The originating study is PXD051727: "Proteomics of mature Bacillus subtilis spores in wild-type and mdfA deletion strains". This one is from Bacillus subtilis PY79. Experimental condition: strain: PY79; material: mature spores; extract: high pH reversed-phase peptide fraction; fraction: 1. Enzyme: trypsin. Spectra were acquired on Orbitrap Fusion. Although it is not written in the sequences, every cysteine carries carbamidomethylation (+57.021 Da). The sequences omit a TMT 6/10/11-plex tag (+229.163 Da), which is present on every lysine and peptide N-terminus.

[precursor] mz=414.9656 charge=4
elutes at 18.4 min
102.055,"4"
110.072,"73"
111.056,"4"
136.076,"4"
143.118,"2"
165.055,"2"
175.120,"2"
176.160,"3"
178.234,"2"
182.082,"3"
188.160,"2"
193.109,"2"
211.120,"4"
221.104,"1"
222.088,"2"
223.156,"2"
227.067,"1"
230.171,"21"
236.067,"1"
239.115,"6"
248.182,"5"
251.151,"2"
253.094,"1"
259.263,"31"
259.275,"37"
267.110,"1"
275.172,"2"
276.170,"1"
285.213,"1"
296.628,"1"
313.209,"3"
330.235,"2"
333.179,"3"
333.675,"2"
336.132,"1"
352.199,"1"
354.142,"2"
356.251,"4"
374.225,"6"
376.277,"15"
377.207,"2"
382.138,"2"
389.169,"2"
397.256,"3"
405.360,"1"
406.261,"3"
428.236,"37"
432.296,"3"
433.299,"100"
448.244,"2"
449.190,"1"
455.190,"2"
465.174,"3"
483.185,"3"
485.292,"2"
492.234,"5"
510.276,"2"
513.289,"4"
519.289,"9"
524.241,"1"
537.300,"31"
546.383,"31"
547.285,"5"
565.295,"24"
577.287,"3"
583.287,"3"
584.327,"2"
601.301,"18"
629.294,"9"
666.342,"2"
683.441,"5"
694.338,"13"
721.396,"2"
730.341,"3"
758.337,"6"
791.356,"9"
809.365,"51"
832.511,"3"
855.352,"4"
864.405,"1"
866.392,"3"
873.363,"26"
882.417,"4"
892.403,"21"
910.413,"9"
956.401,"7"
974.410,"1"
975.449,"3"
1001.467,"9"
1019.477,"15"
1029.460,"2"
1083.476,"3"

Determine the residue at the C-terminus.
Lysine, i.e. K.

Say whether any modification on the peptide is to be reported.
Yes, the following: oxidation on M1.

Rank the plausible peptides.
- M(+15.99)DHEDTHLGK - almost certain, 99%

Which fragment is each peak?
imm E at 102.06, imm H at 110.07, tag ion at 230.17, internal DTH-H2O at 336.13, internal THL at 352.20, internal DTH at 354.14, y_1 at 376.28, b_1 at 377.21, internal DHE at 382.14, b_2-CH4SO at 428.24, y_2 at 433.30, internal HEDT at 483.19, b_2 at 492.23, y_3 at 546.38, b_3-CH4SO at 565.30, a_3 at 601.30, b_3 at 629.29, y_4 at 683.44, b_4-CH4SO at 694.34, a_4 at 730.34, b_4 at 758.34, b_5-CH4SO at 809.37, b_5-H2O at 855.35, b_5 at 873.36, b_6-CH4SO at 910.41, b_6-H2O at 956.40, b_6 at 974.41

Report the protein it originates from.
Uncharacterized protein YqhY (yqhY, P54519), residues 9 to 18.